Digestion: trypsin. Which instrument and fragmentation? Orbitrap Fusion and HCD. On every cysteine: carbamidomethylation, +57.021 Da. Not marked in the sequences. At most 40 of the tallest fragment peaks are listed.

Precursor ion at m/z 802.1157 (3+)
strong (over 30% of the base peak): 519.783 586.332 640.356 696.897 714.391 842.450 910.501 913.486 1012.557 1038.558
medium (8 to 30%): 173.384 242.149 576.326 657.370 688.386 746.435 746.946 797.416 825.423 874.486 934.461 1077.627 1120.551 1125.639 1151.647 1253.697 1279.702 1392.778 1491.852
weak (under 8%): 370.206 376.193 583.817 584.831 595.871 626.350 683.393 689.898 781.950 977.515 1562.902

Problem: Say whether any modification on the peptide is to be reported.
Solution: No, nothing to report.

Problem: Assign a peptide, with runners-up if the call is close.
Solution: LDDRSPIIQLQLVAQGAPLGSGR [0.99]

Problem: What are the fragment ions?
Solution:
714.39: y_8
913.49: y_10
586.33: y_6
842.45: y_9
1012.56: y_11
640.36: b_11(2+)
696.90: b_12(2+)
910.50: b_8
1038.56: b_9
519.78: b_9(2+)
576.33: b_10(2+)
797.42: b_7
1125.64: y_12
1151.65: b_10
1279.70: b_11
657.37: y_7
746.44: b_13(2+)
1392.78: b_12
242.15: internal-IQ
874.49: b_16(2+)
1491.85: b_13
825.42: y_9-17
1253.70: y_13
688.39: b_12-17(2+)
376.19: y_4
1562.90: b_14
781.95: b_14(2+)
370.21: internal-QLQ

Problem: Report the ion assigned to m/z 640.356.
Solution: Assignment for m/z 640.356: b_11(2+), i.e. the first 11 residues (LDDRSPIIQLQ), charge 2+.